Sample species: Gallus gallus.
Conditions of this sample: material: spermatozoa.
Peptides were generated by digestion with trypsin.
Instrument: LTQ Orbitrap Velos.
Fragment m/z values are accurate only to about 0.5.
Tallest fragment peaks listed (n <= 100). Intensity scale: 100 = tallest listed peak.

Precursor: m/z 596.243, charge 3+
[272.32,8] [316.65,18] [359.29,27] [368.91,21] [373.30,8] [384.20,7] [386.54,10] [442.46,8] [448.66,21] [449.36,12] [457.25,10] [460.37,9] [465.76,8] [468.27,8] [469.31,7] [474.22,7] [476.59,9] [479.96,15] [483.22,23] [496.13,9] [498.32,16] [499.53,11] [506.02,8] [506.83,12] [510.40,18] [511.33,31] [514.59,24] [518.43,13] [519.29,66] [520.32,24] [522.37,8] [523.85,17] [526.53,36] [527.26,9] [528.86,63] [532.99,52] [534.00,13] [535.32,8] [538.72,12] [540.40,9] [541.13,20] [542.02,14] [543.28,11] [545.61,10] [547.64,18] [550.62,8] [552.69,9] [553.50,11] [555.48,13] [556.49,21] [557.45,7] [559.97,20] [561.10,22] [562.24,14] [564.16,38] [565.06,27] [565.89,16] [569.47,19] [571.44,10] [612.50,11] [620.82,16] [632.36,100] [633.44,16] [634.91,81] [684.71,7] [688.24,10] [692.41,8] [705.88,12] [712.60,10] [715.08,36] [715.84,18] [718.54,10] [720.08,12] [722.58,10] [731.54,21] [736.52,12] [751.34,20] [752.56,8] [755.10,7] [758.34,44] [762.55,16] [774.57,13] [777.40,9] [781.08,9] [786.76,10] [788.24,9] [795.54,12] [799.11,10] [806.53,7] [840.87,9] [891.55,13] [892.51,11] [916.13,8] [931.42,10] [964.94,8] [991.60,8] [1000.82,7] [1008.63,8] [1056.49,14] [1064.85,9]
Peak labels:
m/z 272.32: y2 +PR
m/z 359.29: y3 +S
m/z 519.29: y4 +C(cam)
m/z 632.36: y5 +I
m/z 731.54: y6 +V
m/z 891.55: y7 +C(cam)
m/z 526.53: y8^2 +C(cam)
m/z 368.91: b6^2
m/z 448.66: b7^2 +C(cam)
m/z 1056.49: b8 +C(cam)
m/z 528.86: b8^2
m/z 634.91: b10^2 +VI
m/z 715.08: b11^2 +C(cam)
m/z 758.34: b12^2 +S
m/z 520.32: y4+i
m/z 633.44: y5+i
Putative peptide: HPDC(cam)PEC(cam)C(cam)VIC(cam)SPR (prob. 99%)
Backbone bonds with an ion: 7 of 13
Stretches of unproven order: H1-E6, P13-R14